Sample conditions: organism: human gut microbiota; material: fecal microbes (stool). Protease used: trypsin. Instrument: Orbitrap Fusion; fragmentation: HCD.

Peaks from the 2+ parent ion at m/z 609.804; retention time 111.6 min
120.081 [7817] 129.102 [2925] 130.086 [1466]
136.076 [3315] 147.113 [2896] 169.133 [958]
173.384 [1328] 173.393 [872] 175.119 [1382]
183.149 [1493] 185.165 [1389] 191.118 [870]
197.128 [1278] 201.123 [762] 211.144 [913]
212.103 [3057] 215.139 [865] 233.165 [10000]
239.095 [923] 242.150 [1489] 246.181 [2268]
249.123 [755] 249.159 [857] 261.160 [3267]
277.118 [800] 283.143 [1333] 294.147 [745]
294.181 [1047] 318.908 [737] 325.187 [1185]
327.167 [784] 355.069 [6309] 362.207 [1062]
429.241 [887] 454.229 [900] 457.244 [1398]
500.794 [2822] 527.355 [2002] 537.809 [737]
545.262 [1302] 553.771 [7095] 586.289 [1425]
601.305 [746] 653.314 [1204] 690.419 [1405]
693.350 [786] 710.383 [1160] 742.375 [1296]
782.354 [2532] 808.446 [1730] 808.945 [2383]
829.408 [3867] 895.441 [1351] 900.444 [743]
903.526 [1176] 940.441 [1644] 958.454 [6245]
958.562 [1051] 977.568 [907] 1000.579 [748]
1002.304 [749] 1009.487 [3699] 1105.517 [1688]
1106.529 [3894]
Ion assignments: y1 = 147.113, y2 = 294.181, y3 = 457.244, y4 = 586.289, y6 = 742.375, y7 = 829.408, y8 = 958.454, y9 = 1105.517, b2 = 261.160, y1-H2O = 129.102, y1-NH3 = 130.086, y8-H2O = 940.441, a2 = 233.165, a3 = 362.207, immonium F = 120.081, immonium Y = 136.076
Match: IFESGVEYFK, 99%
Modifications: none; Monoisotopic mass: 1217.5968 Da; Explained intensity: 41%; Bonds covered: 8 of 9; Measured neutral mass: 1217.593 Da
Probably mixed in: LPNLEDYEVK/2 at m/z 610.31, with b2 = 211.144, y2 = 246.181, b3 = 325.187, y5 = 653.314, y6 = 782.354, y7 = 895.441, y8 = 1009.487, y9 = 1106.529